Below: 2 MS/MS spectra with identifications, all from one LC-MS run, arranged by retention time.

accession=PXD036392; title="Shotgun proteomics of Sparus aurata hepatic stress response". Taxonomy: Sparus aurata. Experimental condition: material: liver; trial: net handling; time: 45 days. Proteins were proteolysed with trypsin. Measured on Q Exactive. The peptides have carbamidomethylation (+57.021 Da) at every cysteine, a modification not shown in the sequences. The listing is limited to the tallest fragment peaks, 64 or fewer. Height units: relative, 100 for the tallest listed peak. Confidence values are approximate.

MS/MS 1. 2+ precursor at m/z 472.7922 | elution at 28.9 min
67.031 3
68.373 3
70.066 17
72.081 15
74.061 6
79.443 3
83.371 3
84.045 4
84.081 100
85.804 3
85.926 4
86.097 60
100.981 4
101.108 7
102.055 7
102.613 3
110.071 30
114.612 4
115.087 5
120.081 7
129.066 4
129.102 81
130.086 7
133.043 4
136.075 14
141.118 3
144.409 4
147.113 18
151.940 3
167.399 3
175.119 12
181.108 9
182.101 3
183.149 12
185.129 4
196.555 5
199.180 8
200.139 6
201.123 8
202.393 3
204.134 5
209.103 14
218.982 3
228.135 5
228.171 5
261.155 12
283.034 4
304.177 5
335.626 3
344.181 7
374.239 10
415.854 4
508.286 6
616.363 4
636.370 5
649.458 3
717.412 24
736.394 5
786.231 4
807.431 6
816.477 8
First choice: KVTLELGGK (confidence 0.95)
Formula: C42H77N11O13
Explained intensity: 60%
Stretches of unproven order: L4-E5
Peaks accounted for:
y1	147.113
y2	204.134
y3	261.155
y4	374.239
y6	616.363
y7	717.412
y8	816.477
b2	228.171
y1-H2O	129.102
y1-NH3	130.086
a1	101.108
int. LGG	228.135
int. TLE	344.181
imm. V	72.081
imm. T	74.061
imm. E-H2O	84.045
imm. K-NH3	84.081
imm. L/I	86.097
imm. E	102.055

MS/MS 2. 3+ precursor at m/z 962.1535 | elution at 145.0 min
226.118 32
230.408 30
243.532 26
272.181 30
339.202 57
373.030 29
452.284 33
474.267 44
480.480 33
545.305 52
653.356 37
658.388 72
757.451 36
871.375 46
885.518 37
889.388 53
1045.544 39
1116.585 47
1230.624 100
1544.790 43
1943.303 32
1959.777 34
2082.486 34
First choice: EGTDTSQGIPQLISNINACQVIAEAVR (confidence 0.90)
Formula: C120H202N36O44S
Explained intensity: 71%
Stretches of unproven order: E1-I9, P10-I13, S14-I16, E24-R27
Peaks accounted for:
y4	474.267
y5	545.305
y6	658.388
y7	757.451
y8	885.518
y9	1045.544
y10	1116.585
y11	1230.624
y14	1544.790
b9	889.388
b9-H2O	871.375
int. PQ	226.118
int. IPQ	339.202
int. IPQL	452.284